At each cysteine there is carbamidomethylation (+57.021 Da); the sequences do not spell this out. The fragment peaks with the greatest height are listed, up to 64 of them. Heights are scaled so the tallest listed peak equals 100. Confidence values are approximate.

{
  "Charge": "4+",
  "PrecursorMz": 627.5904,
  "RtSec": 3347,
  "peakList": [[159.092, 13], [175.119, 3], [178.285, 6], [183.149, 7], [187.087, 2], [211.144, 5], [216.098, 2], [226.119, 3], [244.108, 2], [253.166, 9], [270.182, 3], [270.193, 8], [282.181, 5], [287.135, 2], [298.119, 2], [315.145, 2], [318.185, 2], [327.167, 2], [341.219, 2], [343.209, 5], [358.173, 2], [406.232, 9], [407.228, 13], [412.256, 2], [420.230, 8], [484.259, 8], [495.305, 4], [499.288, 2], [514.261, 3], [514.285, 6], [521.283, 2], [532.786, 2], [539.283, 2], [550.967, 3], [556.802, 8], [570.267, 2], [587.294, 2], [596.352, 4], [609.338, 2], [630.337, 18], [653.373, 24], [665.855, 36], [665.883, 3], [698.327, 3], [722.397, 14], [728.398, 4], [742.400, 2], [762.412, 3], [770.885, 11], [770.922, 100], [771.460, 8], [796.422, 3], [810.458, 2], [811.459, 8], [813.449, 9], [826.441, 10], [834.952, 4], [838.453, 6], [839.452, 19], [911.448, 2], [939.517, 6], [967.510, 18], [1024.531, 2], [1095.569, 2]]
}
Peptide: LRPQTGWQPLAFALDWQRPAR
Confidence: secure
Monoisotopic mass: 2506.3346 Da | Error: -0.8 ppm | Intensity explained: 84% | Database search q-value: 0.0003 | From protein: Respiratory nitrate reductase 1 alpha chain (narG, P09152) | Taxon: Escherichia coli | Order not fixed by the main ion series: L1-R2, P3-Q4, L14-D15, W16-R18, P19-A20
Fragment matches: immonium W at 159.092, y1 at 175.119, internal PL-CO at 183.149, internal PL at 211.144, internal PQ at 226.119, internal GW at 244.108, b2-NH3 at 253.166, b2 at 270.193, internal PLA at 282.181, internal QTG at 287.135, internal WQ at 315.145, b6-H2O++ at 318.185, internal PQT at 327.167, y3 at 343.209, y6++ at 407.228, b7++ at 420.230, b8++ at 484.259, b4 at 495.305, y13+++ at 514.285, y8++ at 521.283, b9++ at 532.786, y9++ at 556.802, internal PQTGW at 570.267, b5 at 596.352, y10++ at 630.337, b6 at 653.373, y11++ at 665.855, internal PQTGWQ at 698.327, y12++ at 722.397, y13-NH3++ at 762.412, y13++ at 770.922, y6-NH3 at 796.422, a7 at 811.459, y6 at 813.449, y14-NH3++ at 826.441, y14++ at 834.952, b7 at 839.452, y7-NH3 at 911.448, a8 at 939.517, b8 at 967.510, y8-NH3 at 1024.531, y9-NH3 at 1095.569

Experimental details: The biological source of the sample is Escherichia coli. Sample details: run type: fraction series; strain: K12; material: affinity pull-down eluate from cell lysate; genotype: SPA-tagged yacL; treatment: anti-FLAG pull-down, bait YacL; extract: sulfo-SDA crosslinked tryptic peptides, peptide size exclusion fraction; fraction: SEC fraction 08. Digest: trypsin. The experiment used Orbitrap Fusion Lumos as its mass spectrometer.